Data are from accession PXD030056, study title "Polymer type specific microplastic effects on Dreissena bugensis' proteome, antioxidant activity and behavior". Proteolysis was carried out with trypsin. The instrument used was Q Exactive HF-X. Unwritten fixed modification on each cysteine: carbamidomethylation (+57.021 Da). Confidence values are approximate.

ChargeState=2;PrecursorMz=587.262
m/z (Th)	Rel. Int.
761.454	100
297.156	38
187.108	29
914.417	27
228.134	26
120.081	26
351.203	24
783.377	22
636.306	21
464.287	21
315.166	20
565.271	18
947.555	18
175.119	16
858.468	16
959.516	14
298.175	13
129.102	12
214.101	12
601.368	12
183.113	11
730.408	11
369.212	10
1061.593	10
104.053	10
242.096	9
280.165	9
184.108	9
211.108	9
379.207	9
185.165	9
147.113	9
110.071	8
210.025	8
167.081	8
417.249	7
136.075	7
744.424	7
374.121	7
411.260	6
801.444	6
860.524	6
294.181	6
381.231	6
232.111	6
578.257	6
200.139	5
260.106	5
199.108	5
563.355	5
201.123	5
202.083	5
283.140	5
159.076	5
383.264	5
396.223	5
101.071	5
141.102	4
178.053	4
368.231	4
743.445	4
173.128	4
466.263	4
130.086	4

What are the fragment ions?
175.119 y1 +R | 379.207 y3 +FG | 565.271 y5 +GE | 283.140 y5^2+ | 636.306 y6 +A | 783.377 y7 +F | 914.417 y8 +M | 260.106 b2 +QM | 242.096 b2-H2O | 374.121 b3-NH3 | 101.071 a1 | 232.111 a2 | 578.257 prec-H2O^2+ | 104.053 M immonium | 120.081 F immonium

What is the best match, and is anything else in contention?
QMMFAGEFGR - 99%
Further peaks fit a co-eluting peptide: INSVPTVIGFK/2 at m/z 587.85, with 147.113 y1 | 228.134 b2 | 294.181 y2 | 315.166 b3 | 351.203 y3 | 464.287 y4 | 563.355 y5 | 761.454 y7 | 860.524 y8 | 947.555 y9 | 1061.593 y10